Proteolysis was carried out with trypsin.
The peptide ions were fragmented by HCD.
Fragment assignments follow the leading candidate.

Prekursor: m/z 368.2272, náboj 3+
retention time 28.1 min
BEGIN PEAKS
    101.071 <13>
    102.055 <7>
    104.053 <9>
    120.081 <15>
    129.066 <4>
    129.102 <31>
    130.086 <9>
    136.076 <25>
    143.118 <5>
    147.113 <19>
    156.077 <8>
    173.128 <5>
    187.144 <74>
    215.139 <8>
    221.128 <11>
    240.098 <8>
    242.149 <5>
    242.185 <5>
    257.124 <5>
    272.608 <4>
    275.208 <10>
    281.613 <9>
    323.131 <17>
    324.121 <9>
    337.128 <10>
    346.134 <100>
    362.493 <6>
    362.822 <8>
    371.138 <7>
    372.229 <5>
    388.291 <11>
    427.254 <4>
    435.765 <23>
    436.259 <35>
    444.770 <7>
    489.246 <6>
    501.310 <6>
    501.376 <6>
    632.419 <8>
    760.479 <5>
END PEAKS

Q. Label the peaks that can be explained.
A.
  147.113 y1
  275.208 y2
  388.291 y3
  501.376 y4
  632.419 y5
  760.479 y6
  444.770 y7 2+
  501.310 y8 2+
  215.139 b2
  129.102 y1-H2O
  130.086 y1-NH3
  372.229 y6-NH3 2+
  436.259 y7-NH3 2+
  187.144 a2
  101.071 immonium Q
  104.053 immonium M

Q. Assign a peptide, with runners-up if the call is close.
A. TLQQMLLKK
Chance of being right: 99%

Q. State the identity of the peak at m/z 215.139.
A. At m/z 215.139: b2, corresponding to the first 2 residues (TL), charge 1+.

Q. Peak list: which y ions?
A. y1, y2, y3, y4, y5, y6, y7 and y8.